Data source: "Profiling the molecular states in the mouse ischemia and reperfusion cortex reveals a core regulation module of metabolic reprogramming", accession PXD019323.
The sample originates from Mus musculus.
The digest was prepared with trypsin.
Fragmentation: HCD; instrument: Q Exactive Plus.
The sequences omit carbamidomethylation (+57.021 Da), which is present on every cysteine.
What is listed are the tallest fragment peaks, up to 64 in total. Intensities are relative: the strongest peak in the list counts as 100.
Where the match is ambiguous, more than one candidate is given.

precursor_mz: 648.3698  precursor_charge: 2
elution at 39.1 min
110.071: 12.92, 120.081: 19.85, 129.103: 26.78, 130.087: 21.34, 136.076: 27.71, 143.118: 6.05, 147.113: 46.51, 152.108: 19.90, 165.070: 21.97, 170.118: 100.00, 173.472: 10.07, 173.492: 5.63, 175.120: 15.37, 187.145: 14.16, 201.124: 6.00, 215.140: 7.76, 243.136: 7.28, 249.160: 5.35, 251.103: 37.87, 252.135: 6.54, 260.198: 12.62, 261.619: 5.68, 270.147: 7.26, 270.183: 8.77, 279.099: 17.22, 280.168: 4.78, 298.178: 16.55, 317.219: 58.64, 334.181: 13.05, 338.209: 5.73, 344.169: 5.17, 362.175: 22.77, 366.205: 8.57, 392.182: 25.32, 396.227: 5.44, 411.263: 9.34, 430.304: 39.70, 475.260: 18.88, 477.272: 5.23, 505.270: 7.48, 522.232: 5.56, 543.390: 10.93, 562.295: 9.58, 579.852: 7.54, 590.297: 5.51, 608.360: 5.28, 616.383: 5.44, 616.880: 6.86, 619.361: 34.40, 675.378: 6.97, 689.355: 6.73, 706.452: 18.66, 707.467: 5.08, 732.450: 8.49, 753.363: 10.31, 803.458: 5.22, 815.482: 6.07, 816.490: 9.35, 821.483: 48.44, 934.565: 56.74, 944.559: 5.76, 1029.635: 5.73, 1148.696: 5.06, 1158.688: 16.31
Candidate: M[Oxidation]K[hydroxyisobutyryl]LDYILGLK [0.90]
Modified residues: oxidation on M1 and hydroxyisobutyrylation on K2
Theoretical neutral mass: 1294.7207 Da
Intensity explained: 54%
Bond coverage: 9 of 9
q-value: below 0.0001
Annotated peaks:
ion	m/z
y1-H2O	129.103
y1-NH3	130.087
Y immonium	136.076
y1	147.113
internal DY-CO	251.103
y2	260.198
internal DY	279.099
b2-CH4SO	298.178
y3	317.219
a2	334.181
b2-H2O	344.169
b2	362.175
internal LDY	392.182
b3-CH4SO	411.263
y4	430.304
b3	475.260
internal LDYI	505.270
y5	543.390
b5-CH4SO	689.355
y6	706.452
y7	821.483
y8	934.565
y9	1148.696